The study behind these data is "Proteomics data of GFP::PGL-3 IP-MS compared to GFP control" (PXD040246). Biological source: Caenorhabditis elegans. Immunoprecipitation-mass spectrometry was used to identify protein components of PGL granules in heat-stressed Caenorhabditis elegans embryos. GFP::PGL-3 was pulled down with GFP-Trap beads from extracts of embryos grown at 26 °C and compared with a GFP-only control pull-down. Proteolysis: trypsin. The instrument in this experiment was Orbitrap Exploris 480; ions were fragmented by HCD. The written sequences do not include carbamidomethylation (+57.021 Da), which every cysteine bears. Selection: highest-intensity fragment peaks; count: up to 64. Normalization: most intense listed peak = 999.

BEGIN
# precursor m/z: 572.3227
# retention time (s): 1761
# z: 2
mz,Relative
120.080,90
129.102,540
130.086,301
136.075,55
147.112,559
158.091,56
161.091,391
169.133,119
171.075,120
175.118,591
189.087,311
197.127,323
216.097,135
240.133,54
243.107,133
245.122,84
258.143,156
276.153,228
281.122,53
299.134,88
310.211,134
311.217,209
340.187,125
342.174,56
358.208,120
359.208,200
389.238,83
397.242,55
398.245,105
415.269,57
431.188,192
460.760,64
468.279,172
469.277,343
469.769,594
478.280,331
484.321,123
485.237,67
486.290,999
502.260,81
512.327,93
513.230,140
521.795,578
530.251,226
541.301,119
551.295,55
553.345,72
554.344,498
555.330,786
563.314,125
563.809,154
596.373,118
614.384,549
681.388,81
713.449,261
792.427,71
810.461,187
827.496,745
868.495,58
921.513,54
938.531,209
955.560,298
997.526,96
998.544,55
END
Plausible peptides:
1) TSQNVKPLEK (prob. 99%)
Mods: none; Elemental formula: C49H86N14O17; Monoisotopic mass: 1142.6295 Da; Precursor error: +1.1 ppm; Cleavages seen: 9 of 9; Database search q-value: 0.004; From protein: Small ribosomal subunit protein uS10 (rps-20, Q8WQA8); Position in protein: 24-33; Residues whose order the peaks leave open: none
Assignments: y1 147.112, y2 276.153, y3 389.238, y4 486.290, y5 614.384, y6 713.449, y7 827.496, y8 955.560, y8++ 478.280, y9++ 521.795, b2 189.087, b4 431.188, b5 530.251, b8 868.495, b9 997.526, y1-H2O 129.102, y1-NH3 130.086, y2-H2O 258.143, y4-H2O 468.279, y5-H2O 596.373, y7-NH3 810.461, y8-NH3 938.531, y8-H2O++ 469.277, y8-NH3++ 469.769, b2-H2O 171.075, b3-H2O 299.134, b5-NH3 513.230, a2 161.091, a5 502.260, parent-H2O++ 563.314, parent-NH3++ 563.809, int(SQ) 216.097, int(QN) 243.107, int(PLE) 340.187, int(QNV) 342.174